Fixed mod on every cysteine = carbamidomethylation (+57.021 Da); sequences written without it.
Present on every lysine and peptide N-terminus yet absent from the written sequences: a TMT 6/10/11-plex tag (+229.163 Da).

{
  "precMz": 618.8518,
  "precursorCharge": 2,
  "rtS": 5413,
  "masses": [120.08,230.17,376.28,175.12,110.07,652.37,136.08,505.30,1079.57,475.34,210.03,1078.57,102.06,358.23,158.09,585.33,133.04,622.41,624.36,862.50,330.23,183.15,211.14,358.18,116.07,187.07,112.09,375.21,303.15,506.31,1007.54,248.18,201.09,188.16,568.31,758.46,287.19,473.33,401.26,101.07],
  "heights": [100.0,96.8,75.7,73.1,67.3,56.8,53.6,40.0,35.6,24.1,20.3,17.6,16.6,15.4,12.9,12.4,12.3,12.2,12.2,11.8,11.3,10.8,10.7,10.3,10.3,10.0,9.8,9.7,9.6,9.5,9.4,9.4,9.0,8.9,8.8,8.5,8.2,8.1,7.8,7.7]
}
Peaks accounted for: imm(E) = 102.06; imm(R-NH3) = 112.09; imm(F) = 120.08; y(1)-NH3 = 158.09; y(1) = 175.12; cleaved tag = 230.17; b(1) = 287.19; a(2) = 330.23; y(3)-NH3 = 358.18; b(2) = 358.23; b(3) = 505.30; y(5)-NH3 = 568.31; y(5) = 585.33; b(4) = 652.37; b(6) = 862.50
Possible sequences: {"GAFFPLAER": "very high, 99%"}
Mods: only the fixed ones
Formula: C56[13C]4H90N13[15N]O14
Calculated mass: 1235.6865 Da
Mass error: +2.0 ppm
Matched intensity: 51%
Bonds covered: 6 of 8
Neutral mass: 1235.689 Da

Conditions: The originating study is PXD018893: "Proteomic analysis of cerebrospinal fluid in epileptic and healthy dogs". The specimen is from Canis lupus familiaris. CSF proteins (35 µg) reduced, alkylated, acetone-precipitated, trypsin-digested, TMT sixplex labelled with pooled internal standard; nanoLC on 50 cm PepMap C18, 120 min gradient, Q Exactive Plus positive mode DDA Top8 with HCD. The sample: material: cerebrospinal fluid. Proteins were digested with trypsin. Instrument | Q Exactive Plus.